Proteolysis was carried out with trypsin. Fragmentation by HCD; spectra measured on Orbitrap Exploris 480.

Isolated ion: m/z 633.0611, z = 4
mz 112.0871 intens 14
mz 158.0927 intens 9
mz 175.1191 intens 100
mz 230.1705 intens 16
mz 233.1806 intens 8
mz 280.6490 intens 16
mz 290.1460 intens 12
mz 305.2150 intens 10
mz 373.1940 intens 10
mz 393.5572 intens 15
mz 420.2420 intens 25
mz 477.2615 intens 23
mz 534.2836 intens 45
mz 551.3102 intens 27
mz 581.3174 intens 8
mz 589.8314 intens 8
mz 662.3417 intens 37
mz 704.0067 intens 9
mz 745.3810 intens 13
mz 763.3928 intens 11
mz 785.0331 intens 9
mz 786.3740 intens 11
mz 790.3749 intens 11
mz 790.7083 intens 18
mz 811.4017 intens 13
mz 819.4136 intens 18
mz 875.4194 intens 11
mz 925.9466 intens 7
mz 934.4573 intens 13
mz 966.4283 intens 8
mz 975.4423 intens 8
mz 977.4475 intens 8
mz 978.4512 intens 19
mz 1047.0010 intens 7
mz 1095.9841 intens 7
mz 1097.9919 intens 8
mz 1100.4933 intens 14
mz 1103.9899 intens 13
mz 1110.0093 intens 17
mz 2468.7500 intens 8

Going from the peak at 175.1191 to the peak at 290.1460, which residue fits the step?
They sit 115.0269 apart, and that matches aspartate (D) (residue mass 115.0269).

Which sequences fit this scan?
(tmtpro)-DGGQTESNEEGK(tmtpro)ENRDR
Est. probability: 0.99

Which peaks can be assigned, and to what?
{"175.12": "y1", "534.28": "b3", "662.34": "b4", "420.24": "b1", "477.26": "b2", "819.41": "y11 2+", "280.65": "y4 2+", "393.56": "y7 3+", "112.09": "immonium R-NH3", "934.46": "y13 2+", "745.38": "b5-H2O", "290.15": "y2", "763.39": "b5", "305.22": "whole tag", "158.09": "y1-NH3", "704.01": "y16 3+", "589.83": "y7 2+", "581.32": "y7-NH3 2+", "925.95": "y13-NH3 2+", "1047.00": "y16-NH3 2+"}

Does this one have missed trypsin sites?
2 missed: after K12 and R15.

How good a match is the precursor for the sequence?
With a calculated m/z of 633.0660, the error comes to -7.7 ppm.

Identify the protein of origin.
Ubiquitin-associated protein 2-like (UBAP2L, Q14157), residues 110 to 126.